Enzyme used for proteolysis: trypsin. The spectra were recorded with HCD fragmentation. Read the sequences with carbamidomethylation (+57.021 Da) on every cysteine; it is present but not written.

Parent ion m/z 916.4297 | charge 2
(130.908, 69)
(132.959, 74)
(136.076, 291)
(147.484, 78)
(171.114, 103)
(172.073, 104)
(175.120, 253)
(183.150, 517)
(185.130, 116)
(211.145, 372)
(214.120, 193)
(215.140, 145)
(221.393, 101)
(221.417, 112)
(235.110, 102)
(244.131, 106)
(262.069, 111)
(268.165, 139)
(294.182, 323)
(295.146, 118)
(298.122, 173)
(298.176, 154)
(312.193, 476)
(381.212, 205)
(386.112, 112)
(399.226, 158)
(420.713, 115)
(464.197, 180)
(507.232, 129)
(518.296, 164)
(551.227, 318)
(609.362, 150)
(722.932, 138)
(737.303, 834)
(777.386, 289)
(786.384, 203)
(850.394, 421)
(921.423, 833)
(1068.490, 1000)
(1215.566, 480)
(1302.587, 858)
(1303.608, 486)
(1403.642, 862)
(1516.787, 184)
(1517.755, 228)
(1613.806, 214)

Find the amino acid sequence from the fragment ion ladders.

The precursor is at m/z 916.4297, its charge is 2+, and its neutral mass is 1830.845 Da.

y ions in order from the C-terminus, measured from water plus a proton (19.018):
y1 175.120: +156.102 = R
y3 464.197: +289.077 = a gap (could be C(+57.02) + E, in either order)
y4 551.227: +87.030 = S
y5 737.303: +186.076 = W
y6 850.394: +113.091 = L/I
y7 921.423: +71.029 = A
y8 1068.490: +147.067 = F
y9 1215.566: +147.076 = F
y10 1302.587: +87.021 = S
y11 1403.642: +101.055 = T
The whole peptide (MH+) lies 428.21 above the last y ion, matching a gap (residues unknown)

What the steps support is <gap 428.21>TSFFALWS<gap 289.077>R; they leave the rest open. L = Leu or Ile.

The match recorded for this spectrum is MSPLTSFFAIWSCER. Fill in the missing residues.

428.21 Da is MSPL, whose residues add up to 428.209.
289.077 Da is C[+57.0215]E, whose residues add up to 289.073.
Calculated mass 1830.843 Da; observed 1830.845 Da.

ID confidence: 0.99
Ions assigned: 175.120: y1+, 464.197: y3+, 551.227: y4+, 737.303: y5+, 850.394: y6+, 921.423: y7+, 1068.490: y8+, 1215.566: y9+, 1302.587: y10+, 1403.642: y11+, 1613.806: y13+, 298.122: b3-H2O+, 183.150: PL-CO internal, 185.130: AI internal, 211.145: PL internal, 215.140: LT internal, 235.110: SF internal, 294.182: PLT-H2O internal, 295.146: FF internal, 298.176: SPL internal, 312.193: PLT internal, 399.226: SPLT internal